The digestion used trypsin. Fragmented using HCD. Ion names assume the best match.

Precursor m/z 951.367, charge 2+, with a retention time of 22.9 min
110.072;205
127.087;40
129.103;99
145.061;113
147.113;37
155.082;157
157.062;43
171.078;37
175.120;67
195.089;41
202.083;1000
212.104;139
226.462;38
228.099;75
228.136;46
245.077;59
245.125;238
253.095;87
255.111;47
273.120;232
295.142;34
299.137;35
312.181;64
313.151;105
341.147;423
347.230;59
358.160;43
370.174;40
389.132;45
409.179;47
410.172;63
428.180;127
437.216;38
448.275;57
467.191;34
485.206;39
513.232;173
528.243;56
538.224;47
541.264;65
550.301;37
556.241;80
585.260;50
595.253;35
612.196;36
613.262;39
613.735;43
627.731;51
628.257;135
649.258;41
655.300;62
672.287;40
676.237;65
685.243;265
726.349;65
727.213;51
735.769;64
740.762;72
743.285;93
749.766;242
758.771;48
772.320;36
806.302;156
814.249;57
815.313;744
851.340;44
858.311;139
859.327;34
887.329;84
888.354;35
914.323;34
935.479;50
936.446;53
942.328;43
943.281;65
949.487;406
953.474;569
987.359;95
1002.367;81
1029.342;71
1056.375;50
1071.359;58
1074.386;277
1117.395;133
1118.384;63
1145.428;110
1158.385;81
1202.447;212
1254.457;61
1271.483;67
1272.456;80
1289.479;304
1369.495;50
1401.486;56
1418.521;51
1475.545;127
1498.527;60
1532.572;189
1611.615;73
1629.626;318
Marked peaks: 513.232 -> y4, 628.257 -> y5 +D, 743.285 -> y6 +D, 858.311 -> y7 +D, 987.359 -> y8 +E, 1074.386 -> y9 +S, 1145.428 -> y10 +A, 1202.447 -> y11 +G, 1289.479 -> y12 +S, 1418.521 -> y13 +E, 1475.545 -> y14 +G, 1532.572 -> y15 +G, 1629.626 -> y16 +P, 815.313 -> y16^2, 145.061 -> b2 +SG, 202.083 -> b3 +G, 273.120 -> b4 +A, 370.174 -> b5 +P, 613.262 -> b8 +GGE, 358.160 -> y3-H2O, 1056.375 -> y9-H2O, 1611.615 -> y16-H2O, 806.302 -> y16-H2O^2, 255.111 -> b4-H2O, 595.253 -> b8-H2O, 245.125 -> a4, 585.260 -> a8, 127.087 -> PG-CO internal, 155.082 -> PG internal, 212.104 -> PGG internal, 245.077 -> ED internal, 253.095 -> DH internal, 341.147 -> PGGE internal, 428.180 -> PGGES internal, 110.072 -> immonium H
Peptide: SGGAPGGESGASEDDDHDEL - firm, 99%
PTMs: none
Calculated monoisotopic mass: 1900.7195 Da
Share of listed intensity explained: 56%
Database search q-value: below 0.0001
Neutral mass: 1900.719 Da